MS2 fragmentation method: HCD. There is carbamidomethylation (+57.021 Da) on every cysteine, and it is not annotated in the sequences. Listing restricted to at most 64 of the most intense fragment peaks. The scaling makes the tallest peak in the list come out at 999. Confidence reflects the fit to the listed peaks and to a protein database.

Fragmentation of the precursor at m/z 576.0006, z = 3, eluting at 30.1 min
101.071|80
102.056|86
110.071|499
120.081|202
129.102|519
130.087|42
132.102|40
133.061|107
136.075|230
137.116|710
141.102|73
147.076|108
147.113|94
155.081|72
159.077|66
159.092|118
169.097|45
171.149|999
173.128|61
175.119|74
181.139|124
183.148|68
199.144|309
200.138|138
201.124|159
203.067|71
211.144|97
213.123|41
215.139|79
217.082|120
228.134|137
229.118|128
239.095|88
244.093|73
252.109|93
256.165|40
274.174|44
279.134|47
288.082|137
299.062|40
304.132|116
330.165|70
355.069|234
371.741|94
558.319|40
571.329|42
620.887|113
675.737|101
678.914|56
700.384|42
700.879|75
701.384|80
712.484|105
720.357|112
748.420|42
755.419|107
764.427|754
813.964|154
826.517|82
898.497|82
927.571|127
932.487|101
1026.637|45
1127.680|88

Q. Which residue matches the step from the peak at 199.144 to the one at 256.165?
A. The residue mass of glycine (G) is 57.021, which matches the gap of 57.021.

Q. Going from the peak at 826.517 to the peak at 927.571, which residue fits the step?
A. Gap of 101.054 observed, consistent with residue mass 101.048 for threonine (T).

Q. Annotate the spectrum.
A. y1-H2O at 129.102 | y1-NH3 at 130.087 | y1 at 147.113 | a2 at 171.149 | b2 at 199.144 | y2-H2O at 200.138 | y2-NH3 at 201.124 | b3 at 256.165 | int. GDD at 288.082 | int. DLT at 330.165 | y11++ at 620.887 | y6 at 712.484 | y14-H2O++ at 755.419 | y14++ at 764.427 | y15++ at 813.964 | y7 at 826.517 | y8 at 927.571 | y9 at 1026.637 | y10 at 1127.680

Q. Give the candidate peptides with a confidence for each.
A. VVGDDLTVTNPKRIAK 99%

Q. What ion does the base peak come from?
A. Ion a2 is the peak at m/z 171.149: the first 2 residues (VV), charge 1+, minus CO.

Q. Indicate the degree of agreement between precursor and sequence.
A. Calculated m/z 576.0001 implies an error of +0.9 ppm.

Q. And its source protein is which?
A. Alpha-enolase (ENO1, P06733), residues 315 to 330.